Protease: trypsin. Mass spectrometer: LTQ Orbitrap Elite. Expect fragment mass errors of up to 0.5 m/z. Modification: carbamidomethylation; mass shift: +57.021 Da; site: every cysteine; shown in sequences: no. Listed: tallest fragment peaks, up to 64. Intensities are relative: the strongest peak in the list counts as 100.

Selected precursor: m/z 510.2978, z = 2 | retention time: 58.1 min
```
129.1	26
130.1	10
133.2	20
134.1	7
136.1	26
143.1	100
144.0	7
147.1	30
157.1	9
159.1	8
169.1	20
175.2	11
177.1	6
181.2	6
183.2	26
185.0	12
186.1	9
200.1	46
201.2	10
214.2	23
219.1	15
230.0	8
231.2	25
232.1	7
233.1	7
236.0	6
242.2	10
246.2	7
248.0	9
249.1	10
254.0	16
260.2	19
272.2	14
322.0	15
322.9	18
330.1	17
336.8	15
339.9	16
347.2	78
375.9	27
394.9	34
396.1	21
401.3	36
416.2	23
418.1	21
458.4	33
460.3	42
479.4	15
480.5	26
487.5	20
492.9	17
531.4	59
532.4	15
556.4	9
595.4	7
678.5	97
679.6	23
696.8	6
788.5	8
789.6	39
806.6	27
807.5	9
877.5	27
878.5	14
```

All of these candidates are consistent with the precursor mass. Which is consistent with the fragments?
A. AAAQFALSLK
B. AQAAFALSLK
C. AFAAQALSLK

The answer is A, AAAQFALSLK. Matched b and y ions per candidate: 11 for A, 8 for B and 8 for C.

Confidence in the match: near certain
What each peak is: 143.1 [b2+]; 678.5 [y6+]; 347.2 [y3+]; 531.4 [y5+]; 460.3 [y4+]; 147.1 [y1+]; 806.6 [y7+]; 877.5 [y8+]; 129.1 [y1-H2O+]; 214.2 [b3+]; 679.6 [y6+ M+1]; 260.2 [y2+]; 339.9 [y6++]; 532.4 [y5+ M+1]; 878.5 [y8+ M+1]; 242.2 [y2-H2O+]; 807.5 [y7+ M+1]; 788.5 [y7-H2O+]